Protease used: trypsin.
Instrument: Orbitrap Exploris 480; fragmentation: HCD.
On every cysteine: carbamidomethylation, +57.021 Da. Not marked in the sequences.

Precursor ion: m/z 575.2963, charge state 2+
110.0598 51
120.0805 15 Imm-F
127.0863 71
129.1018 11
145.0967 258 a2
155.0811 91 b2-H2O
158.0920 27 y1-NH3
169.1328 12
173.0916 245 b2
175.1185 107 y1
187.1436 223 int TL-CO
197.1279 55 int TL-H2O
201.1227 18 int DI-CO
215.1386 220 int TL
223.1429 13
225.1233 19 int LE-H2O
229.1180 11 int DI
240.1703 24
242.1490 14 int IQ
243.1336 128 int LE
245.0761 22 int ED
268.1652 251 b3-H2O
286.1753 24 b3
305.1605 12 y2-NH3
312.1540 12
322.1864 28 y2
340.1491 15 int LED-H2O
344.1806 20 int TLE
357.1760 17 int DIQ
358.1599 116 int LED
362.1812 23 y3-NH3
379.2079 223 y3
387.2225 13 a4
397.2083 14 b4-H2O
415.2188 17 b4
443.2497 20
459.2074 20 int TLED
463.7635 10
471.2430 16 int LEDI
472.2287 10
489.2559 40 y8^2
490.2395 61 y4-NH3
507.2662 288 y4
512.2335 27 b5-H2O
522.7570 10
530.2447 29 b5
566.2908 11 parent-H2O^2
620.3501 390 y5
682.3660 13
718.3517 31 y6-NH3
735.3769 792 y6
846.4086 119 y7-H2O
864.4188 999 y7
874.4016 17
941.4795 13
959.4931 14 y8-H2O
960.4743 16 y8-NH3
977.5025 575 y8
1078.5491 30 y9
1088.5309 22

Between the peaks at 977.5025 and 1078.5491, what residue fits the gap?
Between the peaks lies a gap of 101.0466, matching threonine (T), for which the residue mass is 101.0477.

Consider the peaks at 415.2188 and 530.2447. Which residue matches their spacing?
The spacing of 115.0259 matches aspartate (D), whose residue mass is 115.0269.

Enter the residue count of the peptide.
10 residues.

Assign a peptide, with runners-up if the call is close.
ATLEDIQGFR
ID confidence: high

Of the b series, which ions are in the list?
b2, b3, b4 and b5.

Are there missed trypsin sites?
No missed sites.

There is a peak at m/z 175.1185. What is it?
It is y1 at m/z 175.1185: the last residue (R), charge 1+.